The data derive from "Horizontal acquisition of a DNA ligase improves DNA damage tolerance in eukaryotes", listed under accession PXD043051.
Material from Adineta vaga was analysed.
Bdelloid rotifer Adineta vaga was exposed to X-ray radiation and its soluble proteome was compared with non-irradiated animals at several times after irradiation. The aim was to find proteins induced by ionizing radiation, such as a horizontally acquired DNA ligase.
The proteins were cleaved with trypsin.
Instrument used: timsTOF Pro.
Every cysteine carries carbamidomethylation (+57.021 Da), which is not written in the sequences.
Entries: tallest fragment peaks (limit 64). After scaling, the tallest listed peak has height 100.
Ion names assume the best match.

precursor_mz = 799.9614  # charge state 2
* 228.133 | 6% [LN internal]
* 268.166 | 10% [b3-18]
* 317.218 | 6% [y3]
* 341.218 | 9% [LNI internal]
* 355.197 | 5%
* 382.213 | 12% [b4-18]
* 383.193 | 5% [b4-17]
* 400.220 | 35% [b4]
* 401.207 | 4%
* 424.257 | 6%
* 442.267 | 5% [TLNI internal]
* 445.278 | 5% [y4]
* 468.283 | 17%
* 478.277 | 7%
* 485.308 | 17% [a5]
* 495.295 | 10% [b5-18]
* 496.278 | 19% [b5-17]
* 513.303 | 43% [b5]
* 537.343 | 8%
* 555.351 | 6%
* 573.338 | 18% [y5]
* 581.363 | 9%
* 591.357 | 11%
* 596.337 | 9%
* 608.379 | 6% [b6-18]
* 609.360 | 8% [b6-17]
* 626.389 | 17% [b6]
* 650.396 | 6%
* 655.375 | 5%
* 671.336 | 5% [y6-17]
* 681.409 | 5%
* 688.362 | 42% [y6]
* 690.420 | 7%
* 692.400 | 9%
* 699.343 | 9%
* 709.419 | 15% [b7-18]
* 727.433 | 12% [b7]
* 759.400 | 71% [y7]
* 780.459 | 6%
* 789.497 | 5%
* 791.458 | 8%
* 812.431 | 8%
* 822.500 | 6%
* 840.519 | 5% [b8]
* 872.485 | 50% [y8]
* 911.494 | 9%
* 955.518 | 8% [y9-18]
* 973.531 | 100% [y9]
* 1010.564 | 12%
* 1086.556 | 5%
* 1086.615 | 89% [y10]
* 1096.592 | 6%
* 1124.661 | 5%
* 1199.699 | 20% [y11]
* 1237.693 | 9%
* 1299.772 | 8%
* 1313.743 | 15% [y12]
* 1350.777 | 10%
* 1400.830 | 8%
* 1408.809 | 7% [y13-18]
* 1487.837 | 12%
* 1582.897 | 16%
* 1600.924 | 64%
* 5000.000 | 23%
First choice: ATLNILTLADQQGLK (0.99)
Modified residues: none
Formula: C70H123N19O23
Precursor mass error: +2.7 ppm
Share of listed intensity explained: 66%
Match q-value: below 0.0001
Neutral mass: 1597.908 Da
Residues whose order the peaks leave open: A1-L3, G13-K15